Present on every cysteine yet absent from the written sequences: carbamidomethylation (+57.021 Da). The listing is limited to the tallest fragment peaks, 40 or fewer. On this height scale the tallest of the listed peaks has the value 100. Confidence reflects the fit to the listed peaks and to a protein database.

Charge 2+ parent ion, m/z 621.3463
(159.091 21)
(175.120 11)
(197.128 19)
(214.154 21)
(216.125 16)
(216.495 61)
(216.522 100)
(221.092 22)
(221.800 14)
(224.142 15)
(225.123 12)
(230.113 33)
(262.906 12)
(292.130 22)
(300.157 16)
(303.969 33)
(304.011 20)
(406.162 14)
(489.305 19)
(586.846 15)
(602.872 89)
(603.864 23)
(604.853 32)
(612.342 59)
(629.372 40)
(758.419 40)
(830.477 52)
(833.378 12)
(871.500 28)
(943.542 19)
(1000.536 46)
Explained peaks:
- precursor-H2O++, 612.34
- y8+, 1000.54
- y5+, 629.37
- y6+, 758.42
- y7+, 871.50
- a2+, 214.15
- b2-H2O+, 224.14
- b2-NH3+, 225.12
- y1+, 175.12
Candidates, best first:
- QLELELNNIR (0.99)
Modified residues: none
Elemental formula: C53H92N16O18
Backbone bonds with an ion: 5 of 9
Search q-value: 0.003
Source protein: Coronin (coro2ba, A0A8M9PPU8)
Organism: Danio rerio
Neutral mass: 1240.678 Da

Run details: In terms of species, the sample is from Danio rerio. Study of the role of Bbs1/BBSome in zebrafish photoreceptor outer segment protein composition. Outer segments were mechanically isolated and sucrose-gradient enriched from adult (5 month) zygotic bbs1 mutants and wild-type sibling controls (4 pooled samples each) and analysed by label-free quantitative proteomics. Digestion was done with trypsin. For these measurements the instrument was Q Exactive HF and fragmentation was done by HCD.